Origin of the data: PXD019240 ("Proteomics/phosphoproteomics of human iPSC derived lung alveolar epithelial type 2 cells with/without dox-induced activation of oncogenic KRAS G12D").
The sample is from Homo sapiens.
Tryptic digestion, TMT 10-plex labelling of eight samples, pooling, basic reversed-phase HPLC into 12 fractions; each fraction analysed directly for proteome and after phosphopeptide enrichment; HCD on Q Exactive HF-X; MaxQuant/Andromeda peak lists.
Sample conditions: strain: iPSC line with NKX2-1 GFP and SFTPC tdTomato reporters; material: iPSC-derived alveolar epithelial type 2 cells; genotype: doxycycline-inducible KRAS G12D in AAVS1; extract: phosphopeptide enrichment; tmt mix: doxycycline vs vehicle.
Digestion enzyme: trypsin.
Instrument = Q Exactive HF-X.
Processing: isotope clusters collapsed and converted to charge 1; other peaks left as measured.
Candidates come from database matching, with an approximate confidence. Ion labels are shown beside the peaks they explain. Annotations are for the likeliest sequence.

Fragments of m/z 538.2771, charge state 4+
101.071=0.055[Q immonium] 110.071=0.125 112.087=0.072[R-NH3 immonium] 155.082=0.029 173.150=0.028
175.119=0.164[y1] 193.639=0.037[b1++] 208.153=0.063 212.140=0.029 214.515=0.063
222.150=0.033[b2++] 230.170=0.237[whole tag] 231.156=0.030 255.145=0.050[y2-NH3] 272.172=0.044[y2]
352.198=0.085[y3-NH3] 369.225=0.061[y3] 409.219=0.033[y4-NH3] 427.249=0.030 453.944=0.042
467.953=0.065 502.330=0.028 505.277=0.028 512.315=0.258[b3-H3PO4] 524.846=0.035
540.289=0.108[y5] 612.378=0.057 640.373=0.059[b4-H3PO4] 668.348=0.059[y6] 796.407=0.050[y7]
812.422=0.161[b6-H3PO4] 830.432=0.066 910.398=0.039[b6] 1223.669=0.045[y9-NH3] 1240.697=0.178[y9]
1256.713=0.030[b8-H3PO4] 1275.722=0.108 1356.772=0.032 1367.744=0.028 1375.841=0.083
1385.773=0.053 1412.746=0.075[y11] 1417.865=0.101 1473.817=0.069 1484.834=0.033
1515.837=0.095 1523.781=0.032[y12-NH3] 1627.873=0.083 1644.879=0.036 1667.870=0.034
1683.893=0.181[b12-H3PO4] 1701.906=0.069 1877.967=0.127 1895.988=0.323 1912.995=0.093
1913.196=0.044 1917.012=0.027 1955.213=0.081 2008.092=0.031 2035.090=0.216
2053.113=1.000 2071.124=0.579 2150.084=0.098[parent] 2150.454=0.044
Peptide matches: {"[TMT6plex]-RGS[Phospho]QGDSK[TMT6plex]QQNGPPR": "99%"}
Elemental formula: C79[13C]8H147N28[15N]2O31P
Monoisotopic mass: 2149.0795 Da
Precursor mass error: -0.1 ppm
Backbone bonds with an ion: 10 of 14
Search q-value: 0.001
From protein: PDZ and LIM domain protein 5 (PDLIM5, Q96HC4)
Position in protein: 226-240